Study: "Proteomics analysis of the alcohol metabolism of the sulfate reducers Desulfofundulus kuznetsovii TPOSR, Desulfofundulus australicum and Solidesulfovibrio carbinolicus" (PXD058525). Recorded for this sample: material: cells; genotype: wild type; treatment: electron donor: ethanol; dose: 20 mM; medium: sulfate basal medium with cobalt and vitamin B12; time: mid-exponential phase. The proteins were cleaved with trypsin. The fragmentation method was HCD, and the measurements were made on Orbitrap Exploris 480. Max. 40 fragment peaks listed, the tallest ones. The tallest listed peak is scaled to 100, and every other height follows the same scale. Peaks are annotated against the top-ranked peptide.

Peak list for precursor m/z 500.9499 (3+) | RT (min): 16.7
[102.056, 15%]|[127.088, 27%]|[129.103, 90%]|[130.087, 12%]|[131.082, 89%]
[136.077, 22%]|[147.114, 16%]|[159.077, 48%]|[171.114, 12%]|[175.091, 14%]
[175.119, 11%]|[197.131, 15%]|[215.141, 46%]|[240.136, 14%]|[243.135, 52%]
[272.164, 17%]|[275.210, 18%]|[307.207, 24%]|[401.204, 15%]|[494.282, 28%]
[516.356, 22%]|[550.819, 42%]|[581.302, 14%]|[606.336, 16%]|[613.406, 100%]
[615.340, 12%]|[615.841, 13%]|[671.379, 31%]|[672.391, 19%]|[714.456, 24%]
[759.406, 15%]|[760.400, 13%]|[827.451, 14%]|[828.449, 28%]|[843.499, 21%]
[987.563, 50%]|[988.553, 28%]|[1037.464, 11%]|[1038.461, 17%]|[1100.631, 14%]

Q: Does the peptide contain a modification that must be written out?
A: No.

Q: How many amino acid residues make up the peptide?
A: Number of residues: 15.

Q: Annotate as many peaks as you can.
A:
mz,ion
147.114,y1
275.210,y2
516.356,y5
613.406,y6
307.207,y6(2+)
714.456,y7
843.499,y8
987.563,y10
494.282,y10(2+)
1100.631,y11
550.819,y11(2+)
615.340,y12(2+)
159.077,b2
272.164,b3
401.204,b4
129.103,y1-H2O
130.087,y1-NH3
606.336,y12-H2O(2+)
131.082,a2
171.114,internal LG
215.141,internal LE-CO
240.136,internal PAA
243.135,internal LE
102.056,E immonium
615.841,y12(2+) 13C

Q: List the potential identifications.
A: SALELGSETPAAVKK - 99%

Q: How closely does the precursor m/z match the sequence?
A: Compared with the calculated m/z (500.9471), the error amounts to +5.6 ppm.

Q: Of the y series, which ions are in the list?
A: y1, y2, y5, y6, y7, y8, y10, y11 and y12.

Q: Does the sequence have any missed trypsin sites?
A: 1 missed, following K14.

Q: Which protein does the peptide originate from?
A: Pilus assembly protein PilF (C3Y92_10110, A0A4P6HQ97, Solidesulfovibrio carbinolicus), residues 548 to 562.